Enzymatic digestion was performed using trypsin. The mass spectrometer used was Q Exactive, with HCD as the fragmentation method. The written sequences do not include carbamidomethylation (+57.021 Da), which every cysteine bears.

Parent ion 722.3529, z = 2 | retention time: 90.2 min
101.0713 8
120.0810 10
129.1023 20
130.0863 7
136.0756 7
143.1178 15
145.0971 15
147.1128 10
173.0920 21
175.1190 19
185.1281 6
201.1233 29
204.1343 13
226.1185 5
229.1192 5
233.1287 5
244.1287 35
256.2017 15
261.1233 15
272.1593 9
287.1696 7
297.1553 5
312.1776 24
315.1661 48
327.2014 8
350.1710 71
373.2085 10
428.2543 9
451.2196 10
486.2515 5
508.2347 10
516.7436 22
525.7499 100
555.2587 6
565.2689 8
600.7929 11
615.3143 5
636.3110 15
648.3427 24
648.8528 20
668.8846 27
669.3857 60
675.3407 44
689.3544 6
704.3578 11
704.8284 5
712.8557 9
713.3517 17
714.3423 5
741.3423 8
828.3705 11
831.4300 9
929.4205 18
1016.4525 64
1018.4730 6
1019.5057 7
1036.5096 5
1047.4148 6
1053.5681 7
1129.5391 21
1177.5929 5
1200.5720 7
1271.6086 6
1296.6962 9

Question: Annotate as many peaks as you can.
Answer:
175.1190,y1 +R
312.1776,y2 +H
555.2587,y4 +QD
741.3423,y5 +W
828.3705,y6 +S
929.4205,y7 +T
1016.4525,y8 +S
1129.5391,y9 +I
565.2689,y9++
1200.5720,y10 +A
600.7929,y10++
1271.6086,y11 +A
636.3110,y11++
173.0920,b2 +TA
244.1287,b3 +A
315.1661,b4 +A
428.2543,b5 +I
226.1185,b3-H2O
297.1553,b4-H2O
145.0971,a2
287.1696,a4
713.3517,p-H2O++
272.1593,internal-AIS
327.2014,internal-AAAI
373.2085,internal-AIST
101.0713,immonium Q

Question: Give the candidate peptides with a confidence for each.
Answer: TAAAISTSWQDHR
Estimated confidence: 99%

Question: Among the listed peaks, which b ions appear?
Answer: b2, b3, b4 and b5.